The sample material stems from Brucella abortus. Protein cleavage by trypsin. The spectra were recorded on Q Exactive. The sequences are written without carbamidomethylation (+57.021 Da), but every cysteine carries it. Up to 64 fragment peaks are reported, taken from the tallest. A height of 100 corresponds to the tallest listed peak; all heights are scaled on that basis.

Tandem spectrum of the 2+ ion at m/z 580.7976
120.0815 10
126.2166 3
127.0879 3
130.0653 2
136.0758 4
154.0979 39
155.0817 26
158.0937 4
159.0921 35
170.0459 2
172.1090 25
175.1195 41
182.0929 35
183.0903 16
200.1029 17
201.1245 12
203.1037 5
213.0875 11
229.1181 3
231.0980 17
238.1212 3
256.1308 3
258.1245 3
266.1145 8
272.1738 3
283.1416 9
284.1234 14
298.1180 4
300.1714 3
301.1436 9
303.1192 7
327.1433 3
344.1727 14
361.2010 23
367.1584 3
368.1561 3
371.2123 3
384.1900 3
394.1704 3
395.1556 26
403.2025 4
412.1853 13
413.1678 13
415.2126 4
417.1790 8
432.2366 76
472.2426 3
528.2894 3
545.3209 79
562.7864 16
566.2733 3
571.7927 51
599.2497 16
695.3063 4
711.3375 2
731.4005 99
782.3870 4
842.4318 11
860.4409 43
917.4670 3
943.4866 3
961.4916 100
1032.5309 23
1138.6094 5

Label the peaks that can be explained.
158.09 is y1-17 | 159.09 is immonium W | 172.11 is a2 | 175.12 is y1 | 182.09 is b2-18 | 200.10 is b2 | 203.10 is internal-TE-28 | 213.09 is internal-TE-18 | 231.10 is internal-TE | 258.12 is internal-AW | 283.14 is b3-18 | 284.12 is b3-17 | 300.17 is internal-WL | 344.17 is y2-17 | 361.20 is y2 | 412.19 is b4-18 | 413.17 is b4-17 | 415.21 is y3-17 | 417.18 is internal-TEW | 432.24 is y3 | 472.24 is y7-18(2+) | 528.29 is y4-17 | 545.32 is y4 | 571.79 is prec-18(2+) | 599.25 is b5-17 | 731.40 is y5 | 782.39 is b7-18 | 842.43 is y6-18 | 860.44 is y6 | 943.49 is y7-18 | 961.49 is y7 | 1032.53 is y8

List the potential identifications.
QATEWLAWR (prob. 99%)

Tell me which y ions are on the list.
y1, y2, y3, y4, y5, y6, y7 and y8.

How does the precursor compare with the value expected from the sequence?
The deviation from the calculated m/z of 580.7960 is +2.8 ppm.

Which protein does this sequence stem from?
Glutamine synthetase family protein (BruAb2_0464, Q578P8), residues 33 to 41.